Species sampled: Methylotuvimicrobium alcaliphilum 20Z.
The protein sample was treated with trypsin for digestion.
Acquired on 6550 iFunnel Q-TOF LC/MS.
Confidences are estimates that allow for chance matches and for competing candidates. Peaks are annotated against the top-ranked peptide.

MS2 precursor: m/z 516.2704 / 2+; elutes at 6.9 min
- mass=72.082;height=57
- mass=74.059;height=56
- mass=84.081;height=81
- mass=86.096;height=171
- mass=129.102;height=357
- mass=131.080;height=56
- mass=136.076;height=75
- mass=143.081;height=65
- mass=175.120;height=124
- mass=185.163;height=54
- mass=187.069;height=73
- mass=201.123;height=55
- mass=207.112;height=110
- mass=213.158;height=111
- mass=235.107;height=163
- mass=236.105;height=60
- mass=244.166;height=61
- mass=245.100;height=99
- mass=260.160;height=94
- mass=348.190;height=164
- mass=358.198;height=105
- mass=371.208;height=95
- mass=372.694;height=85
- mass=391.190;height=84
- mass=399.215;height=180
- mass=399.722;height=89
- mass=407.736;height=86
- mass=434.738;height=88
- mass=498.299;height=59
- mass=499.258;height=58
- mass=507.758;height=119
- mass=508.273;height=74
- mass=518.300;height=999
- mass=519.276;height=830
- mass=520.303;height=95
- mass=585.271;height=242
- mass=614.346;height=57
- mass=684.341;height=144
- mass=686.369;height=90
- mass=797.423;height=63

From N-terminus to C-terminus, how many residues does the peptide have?
Number of residues: 9.

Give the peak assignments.
72.082 -> V immonium, 86.096 -> L/I immonium, 136.076 -> Y immonium, 175.120 -> y1, 207.112 -> a2, 235.107 -> b2, 348.190 -> b3, 391.190 -> y3, 399.215 -> y7 2+, 434.738 -> y8 2+, 507.758 -> p-NH3 2+, 585.271 -> y5, 684.341 -> y6, 797.423 -> y7

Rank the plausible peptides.
YAIVGHSER, 90%

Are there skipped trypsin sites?
Count: 0.

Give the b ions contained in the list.
b2 and b3.

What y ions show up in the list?
y1, y3, y5, y6, y7 and y8.

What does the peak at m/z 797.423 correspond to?
You are looking at y7 at m/z 797.423, which corresponds to the last 7 residues (IVGHSER), charge 1+.